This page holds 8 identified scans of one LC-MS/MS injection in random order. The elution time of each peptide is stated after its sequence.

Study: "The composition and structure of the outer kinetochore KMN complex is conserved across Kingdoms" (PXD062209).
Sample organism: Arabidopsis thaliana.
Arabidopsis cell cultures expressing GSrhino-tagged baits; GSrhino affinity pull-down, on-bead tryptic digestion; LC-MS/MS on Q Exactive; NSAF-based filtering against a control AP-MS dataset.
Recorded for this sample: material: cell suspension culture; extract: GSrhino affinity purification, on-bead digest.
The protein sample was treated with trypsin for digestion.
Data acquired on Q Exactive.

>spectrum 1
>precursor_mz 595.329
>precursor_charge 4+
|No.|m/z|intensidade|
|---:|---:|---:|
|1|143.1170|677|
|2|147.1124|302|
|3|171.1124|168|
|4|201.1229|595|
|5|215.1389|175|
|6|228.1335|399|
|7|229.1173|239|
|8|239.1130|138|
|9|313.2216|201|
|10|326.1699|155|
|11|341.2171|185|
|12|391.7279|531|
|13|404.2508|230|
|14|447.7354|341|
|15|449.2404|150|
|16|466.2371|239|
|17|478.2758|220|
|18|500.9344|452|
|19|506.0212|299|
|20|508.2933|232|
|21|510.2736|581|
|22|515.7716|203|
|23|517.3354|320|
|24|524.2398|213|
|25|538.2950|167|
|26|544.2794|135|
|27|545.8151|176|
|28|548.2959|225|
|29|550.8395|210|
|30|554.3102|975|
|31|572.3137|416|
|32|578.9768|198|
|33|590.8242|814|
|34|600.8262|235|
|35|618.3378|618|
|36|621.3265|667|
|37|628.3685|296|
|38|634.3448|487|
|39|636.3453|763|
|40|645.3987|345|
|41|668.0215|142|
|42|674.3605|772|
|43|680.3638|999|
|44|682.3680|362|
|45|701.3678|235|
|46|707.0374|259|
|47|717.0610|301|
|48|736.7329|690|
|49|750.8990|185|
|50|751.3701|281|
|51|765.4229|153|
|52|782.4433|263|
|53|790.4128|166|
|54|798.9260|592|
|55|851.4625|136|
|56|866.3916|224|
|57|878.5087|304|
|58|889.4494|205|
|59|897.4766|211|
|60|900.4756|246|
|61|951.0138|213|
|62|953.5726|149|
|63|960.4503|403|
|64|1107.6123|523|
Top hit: GIGIHTVSLHQGAPLDHQISGLK, near certain
Annotated peaks: 143.12: a2, 147.11: y1, 171.11: b2, 201.12: int. TV, 228.13: b3, 229.12: int. LD, 239.11: int. HT, 313.22: a4, 326.17: int. PLD, 341.22: b4, 391.73: y7^2+, 404.25: y4, 449.24: y8^2+, 466.24: int. SLHQ, 478.28: b5, 500.93: y14^3+, 517.34: y5, 554.31: y10^2+, 572.31: b11^2+, 590.82: p-H2O^4+, 600.83: b12^2+, 618.34: y12^2+, 621.33: b18^3+, 628.37: y6-NH3, 634.34: y18^3+, 636.35: b13^2+, 682.37: y13^2+, 707.04: b21^3+, 736.73: y21^3+, 750.90: y14^2+, 765.42: b8, 782.44: y7, 790.41: b16-NH3^2+, 798.93: b16^2+, 878.51: b9, 897.48: y8, 951.01: y18^2+, 1107.61: y10
Elution time: 36.7 minutes

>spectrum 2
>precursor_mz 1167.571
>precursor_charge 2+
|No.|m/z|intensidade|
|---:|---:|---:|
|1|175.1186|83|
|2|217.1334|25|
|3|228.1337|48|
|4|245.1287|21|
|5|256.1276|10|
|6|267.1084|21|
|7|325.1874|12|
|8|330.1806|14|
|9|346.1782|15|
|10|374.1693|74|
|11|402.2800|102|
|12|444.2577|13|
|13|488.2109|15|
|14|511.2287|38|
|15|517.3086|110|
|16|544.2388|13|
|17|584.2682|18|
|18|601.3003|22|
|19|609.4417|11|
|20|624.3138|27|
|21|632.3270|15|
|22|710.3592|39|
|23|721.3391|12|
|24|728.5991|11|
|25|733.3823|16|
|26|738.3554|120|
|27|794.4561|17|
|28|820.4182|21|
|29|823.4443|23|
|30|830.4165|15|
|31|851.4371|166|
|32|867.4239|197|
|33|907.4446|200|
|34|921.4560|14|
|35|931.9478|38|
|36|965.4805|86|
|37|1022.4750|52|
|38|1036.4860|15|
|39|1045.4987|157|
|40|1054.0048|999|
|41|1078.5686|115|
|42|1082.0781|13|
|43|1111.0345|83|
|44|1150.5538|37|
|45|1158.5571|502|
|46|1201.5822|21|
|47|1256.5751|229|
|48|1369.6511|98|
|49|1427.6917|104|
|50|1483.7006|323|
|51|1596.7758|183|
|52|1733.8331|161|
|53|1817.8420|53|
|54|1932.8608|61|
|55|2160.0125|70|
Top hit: LNPFEHLNLSFDSSTDDVKR, near certain
Annotated peaks: 175.12: y1, 217.13: int. PF-CO, 228.13: b2, 245.13: int. PF, 267.11: int. EH, 325.19: b3, 374.17: int. PFE, 402.28: y3, 488.21: int. NPFE, 511.23: int. PFEH, 517.31: y4, 584.27: b5-NH3, 601.30: b5, 624.31: int. PFEHL, 632.33: y5, 710.36: a6, 721.34: b6-NH3, 733.38: y6, 738.36: b6, 820.42: y7, 823.44: a7, 851.44: b7, 867.42: y15^2+, 907.44: y8, 931.95: y16^2+, 965.48: b8, 1022.48: y9, 1045.50: y18-NH3^2+, 1054.00: y18^2+, 1078.57: b9, 1111.03: y19^2+, 1158.56: p-H2O^2+, 1256.58: y11, 1369.65: y12, 1427.69: b12, 1483.70: y13, 1596.78: y14, 1733.83: y15, 1817.84: b16, 1932.86: b17, 2160.01: b19
Elution time: 42.7 minutes

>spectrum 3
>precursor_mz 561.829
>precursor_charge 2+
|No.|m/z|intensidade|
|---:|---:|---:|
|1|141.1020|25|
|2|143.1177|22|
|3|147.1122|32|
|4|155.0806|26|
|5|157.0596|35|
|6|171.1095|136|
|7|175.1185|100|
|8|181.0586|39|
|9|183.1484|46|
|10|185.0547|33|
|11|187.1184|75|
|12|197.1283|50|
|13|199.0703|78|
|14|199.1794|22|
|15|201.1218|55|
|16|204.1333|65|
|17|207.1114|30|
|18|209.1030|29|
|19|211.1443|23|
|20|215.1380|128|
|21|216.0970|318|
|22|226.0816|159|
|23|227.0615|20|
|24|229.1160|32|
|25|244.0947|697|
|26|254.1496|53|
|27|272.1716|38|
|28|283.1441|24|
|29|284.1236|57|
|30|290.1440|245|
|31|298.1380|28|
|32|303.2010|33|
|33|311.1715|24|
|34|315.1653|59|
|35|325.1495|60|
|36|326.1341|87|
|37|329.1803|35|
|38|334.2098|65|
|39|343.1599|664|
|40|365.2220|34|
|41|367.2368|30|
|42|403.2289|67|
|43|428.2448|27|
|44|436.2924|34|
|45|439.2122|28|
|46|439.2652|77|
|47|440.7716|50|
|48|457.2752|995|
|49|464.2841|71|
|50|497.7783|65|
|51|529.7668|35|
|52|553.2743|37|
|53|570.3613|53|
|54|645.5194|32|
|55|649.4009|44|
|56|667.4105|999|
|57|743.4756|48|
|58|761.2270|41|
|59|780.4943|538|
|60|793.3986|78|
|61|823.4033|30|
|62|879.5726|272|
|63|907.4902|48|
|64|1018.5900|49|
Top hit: NEVLPLPGVGK, near certain
Annotated peaks: 147.11: y1, 155.08: int. PG, 183.15: int. LP-CO, 201.12: int. EV-CO, 204.13: y2, 211.14: int. LP, 216.10: a2, 226.08: b2-H2O, 229.12: int. EV, 244.09: b2, 254.15: int. PGV, 303.20: y3, 311.17: int. PGVG, 315.17: a3, 325.15: b3-H2O, 326.13: b3-NH3, 334.21: y7^2+, 343.16: b3, 439.21: b4-NH3, 457.28: y5, 464.28: int. PLPGV, 570.36: y6, 667.41: y7, 780.49: y8
Elution time: 37.9 minutes

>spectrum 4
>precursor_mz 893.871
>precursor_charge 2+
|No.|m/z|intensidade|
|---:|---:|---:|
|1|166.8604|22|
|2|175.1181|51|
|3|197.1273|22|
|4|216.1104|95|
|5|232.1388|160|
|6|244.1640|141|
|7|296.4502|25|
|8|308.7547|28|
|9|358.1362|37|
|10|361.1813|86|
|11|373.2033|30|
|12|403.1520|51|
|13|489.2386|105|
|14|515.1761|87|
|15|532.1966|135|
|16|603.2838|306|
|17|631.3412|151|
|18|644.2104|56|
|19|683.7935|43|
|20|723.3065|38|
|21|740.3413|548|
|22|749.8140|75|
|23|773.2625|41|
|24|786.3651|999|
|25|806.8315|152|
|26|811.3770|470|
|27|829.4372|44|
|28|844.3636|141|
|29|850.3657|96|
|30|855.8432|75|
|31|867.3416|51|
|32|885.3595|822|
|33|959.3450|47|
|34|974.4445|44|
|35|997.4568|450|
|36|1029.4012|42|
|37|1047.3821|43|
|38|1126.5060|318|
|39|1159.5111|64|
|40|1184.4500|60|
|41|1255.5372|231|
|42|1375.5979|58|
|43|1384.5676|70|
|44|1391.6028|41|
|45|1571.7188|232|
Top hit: SSNNEEEWAHNQEGR, near certain
Annotated peaks: 175.12: y1, 232.14: y2, 358.14: int. NNE, 361.18: y3, 403.15: b4, 489.24: y4, 515.18: b5-NH3, 532.20: b5, 603.28: y5, 644.21: b6-NH3, 683.79: y11-H2O^2+, 723.31: y6-NH3, 740.34: y6, 749.81: y12^2+, 773.26: b7-NH3, 806.83: y13^2+, 811.38: y7, 885.36: p-NH3^2+, 959.35: b8-NH3, 997.46: y8, 1029.40: b9-H2O, 1047.38: b9, 1126.51: y9, 1184.45: b10, 1255.54: y10, 1384.57: y11
Elution time: 16.1 minutes

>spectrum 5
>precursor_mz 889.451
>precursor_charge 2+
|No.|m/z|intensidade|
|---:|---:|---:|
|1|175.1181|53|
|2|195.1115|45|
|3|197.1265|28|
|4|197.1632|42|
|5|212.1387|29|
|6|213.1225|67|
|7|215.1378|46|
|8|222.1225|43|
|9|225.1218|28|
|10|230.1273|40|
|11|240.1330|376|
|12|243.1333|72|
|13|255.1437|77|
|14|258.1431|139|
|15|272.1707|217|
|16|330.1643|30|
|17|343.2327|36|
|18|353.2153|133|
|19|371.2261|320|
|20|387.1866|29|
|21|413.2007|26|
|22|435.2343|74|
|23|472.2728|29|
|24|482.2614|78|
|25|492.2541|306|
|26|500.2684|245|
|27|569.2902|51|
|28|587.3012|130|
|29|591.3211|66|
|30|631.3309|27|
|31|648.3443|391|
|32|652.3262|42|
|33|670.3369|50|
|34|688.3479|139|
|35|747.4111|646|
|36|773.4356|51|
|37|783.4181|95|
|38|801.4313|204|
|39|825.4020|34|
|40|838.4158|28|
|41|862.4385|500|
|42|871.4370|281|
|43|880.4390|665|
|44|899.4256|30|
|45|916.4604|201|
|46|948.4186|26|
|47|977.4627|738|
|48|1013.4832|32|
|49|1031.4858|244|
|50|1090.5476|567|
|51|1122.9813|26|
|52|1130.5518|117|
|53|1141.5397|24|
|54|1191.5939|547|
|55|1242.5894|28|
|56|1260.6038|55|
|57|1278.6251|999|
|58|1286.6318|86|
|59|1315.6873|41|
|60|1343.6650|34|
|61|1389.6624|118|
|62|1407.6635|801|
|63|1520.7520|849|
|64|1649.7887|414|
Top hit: KEIESTIDDVGVGYPR, near certain
Annotated peaks: 175.12: y1, 197.13: int. TI-H2O, 215.14: int. TI, 225.12: int. EI-H2O, 240.13: b2-H2O, 243.13: int. EI, 255.14: y2-NH3, 258.14: b2, 272.17: y2, 330.16: int. IES, 343.23: a3, 353.22: b3-H2O, 371.23: b3, 435.23: y3, 472.27: a4, 482.26: b4-H2O, 492.25: y4, 500.27: b4, 569.29: b5-H2O, 587.30: b5, 591.32: y5, 648.34: y6, 670.34: b6-H2O, 688.35: b6, 747.41: y7, 773.44: a7, 783.42: b7-H2O, 801.43: b7, 825.40: y15^2+, 862.44: y8, 880.44: p-H2O^2+, 899.43: b8-NH3, 916.46: b8, 977.46: y9, 1013.48: b9-H2O, 1031.49: b9, 1090.55: y10, 1130.55: b10, 1191.59: y11, 1278.63: y12, 1286.63: b12, 1343.67: b13, 1389.66: y13-H2O, 1407.66: y13, 1520.75: y14, 1649.79: y15
Elution time: 33.4 minutes

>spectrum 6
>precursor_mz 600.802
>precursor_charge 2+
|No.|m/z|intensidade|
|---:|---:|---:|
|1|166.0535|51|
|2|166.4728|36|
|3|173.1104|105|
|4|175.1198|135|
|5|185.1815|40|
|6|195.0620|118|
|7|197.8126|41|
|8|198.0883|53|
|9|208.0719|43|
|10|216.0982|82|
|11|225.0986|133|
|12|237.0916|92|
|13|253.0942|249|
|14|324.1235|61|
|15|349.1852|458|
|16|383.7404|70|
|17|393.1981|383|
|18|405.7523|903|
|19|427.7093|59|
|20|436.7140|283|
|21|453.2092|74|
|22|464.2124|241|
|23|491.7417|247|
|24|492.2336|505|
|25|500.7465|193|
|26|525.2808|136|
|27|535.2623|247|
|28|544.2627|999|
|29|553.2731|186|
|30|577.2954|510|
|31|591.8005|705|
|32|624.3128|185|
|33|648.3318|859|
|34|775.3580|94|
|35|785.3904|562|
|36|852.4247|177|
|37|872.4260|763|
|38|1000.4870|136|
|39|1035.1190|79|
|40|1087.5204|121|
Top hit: LSQSHALDSSR, near certain
Annotated peaks: 175.12: y1, 198.09: int. SQ-H2O, 216.10: int. SQ, 225.10: int. SH, 349.19: y3, 393.20: y7^2+, 427.71: y8-H2O^2+, 436.71: y8^2+, 464.21: y4, 491.74: y9-H2O^2+, 492.23: y9-NH3^2+, 500.75: y9^2+, 525.28: a5, 535.26: b5-H2O, 544.26: y10^2+, 553.27: b5, 577.30: y5, 591.80: p-H2O^2+, 624.31: b6, 648.33: y6, 785.39: y7, 852.42: b8, 872.43: y8, 1000.49: y9, 1087.52: y10
Elution time: 12.4 minutes

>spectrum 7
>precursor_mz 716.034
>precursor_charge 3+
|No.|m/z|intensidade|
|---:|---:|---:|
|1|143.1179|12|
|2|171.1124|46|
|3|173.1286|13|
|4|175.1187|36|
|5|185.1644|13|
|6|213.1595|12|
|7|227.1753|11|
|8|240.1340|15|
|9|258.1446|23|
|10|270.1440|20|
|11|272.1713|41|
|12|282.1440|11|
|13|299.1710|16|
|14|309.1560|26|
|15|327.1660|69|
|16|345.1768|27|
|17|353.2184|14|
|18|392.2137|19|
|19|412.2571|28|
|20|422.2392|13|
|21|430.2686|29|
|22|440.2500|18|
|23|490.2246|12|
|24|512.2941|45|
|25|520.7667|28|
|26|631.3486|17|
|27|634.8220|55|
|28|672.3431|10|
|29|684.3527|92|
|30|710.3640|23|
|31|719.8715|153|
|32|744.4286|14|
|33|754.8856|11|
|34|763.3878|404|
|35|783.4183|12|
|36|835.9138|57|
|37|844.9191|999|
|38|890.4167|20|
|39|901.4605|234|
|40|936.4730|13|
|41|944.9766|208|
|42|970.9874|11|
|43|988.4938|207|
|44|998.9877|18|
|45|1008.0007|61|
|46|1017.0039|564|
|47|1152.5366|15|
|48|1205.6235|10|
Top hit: IGSSIYSAVVEAADRDVTHR, near certain
Annotated peaks: 143.12: a2, 171.11: b2, 175.12: y1, 240.13: b3-H2O, 258.14: b3, 327.17: b4-H2O, 345.18: b4, 392.21: y6^2+, 440.25: b5-H2O, 512.29: y4, 520.77: y9^2+, 634.82: y11^2+, 684.35: y12^2+, 710.36: p-NH3^3+, 719.87: y13^2+, 763.39: y14^2+, 783.42: y6, 835.91: y15-H2O^2+, 844.92: y15^2+, 901.46: y16^2+, 944.98: y17^2+, 988.49: y18^2+, 1008.00: y19-H2O^2+, 1017.00: y19^2+, 1152.54: y10-NH3
Elution time: 42.0 minutes

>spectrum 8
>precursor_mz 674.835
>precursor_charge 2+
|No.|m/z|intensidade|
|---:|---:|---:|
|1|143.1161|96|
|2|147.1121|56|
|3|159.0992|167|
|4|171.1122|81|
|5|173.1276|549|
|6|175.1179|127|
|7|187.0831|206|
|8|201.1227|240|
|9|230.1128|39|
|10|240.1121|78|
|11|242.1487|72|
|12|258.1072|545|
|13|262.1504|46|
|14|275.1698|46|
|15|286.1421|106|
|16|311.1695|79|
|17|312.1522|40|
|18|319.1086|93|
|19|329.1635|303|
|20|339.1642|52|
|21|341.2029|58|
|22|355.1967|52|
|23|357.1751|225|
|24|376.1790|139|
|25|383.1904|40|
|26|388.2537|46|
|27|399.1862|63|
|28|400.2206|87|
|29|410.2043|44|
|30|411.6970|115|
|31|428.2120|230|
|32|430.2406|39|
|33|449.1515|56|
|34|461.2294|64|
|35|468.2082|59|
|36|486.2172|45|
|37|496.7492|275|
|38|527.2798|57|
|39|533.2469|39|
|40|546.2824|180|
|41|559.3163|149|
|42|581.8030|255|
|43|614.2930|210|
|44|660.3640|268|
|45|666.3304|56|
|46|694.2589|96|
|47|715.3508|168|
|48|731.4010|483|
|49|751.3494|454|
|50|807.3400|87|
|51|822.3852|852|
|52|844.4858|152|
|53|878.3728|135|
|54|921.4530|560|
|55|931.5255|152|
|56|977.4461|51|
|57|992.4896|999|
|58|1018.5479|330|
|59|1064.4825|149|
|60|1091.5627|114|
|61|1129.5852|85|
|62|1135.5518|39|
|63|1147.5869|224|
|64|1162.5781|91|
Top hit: ADAVAVAHFYER, near certain
Annotated peaks: 143.12: int. AV-CO, 171.11: int. AV, 175.12: y1, 230.11: a3, 242.15: int. AVA, 258.11: b3, 339.16: b4-H2O, 357.18: b4, 410.20: b5-H2O, 411.70: y6^2+, 428.21: b5, 461.23: y7^2+, 496.75: y8^2+, 527.28: b6, 546.28: y9^2+, 581.80: y10^2+, 614.29: y4, 751.35: y5, 822.39: y6, 921.45: y7, 992.49: y8, 1091.56: y9
Elution time: 31.7 minutes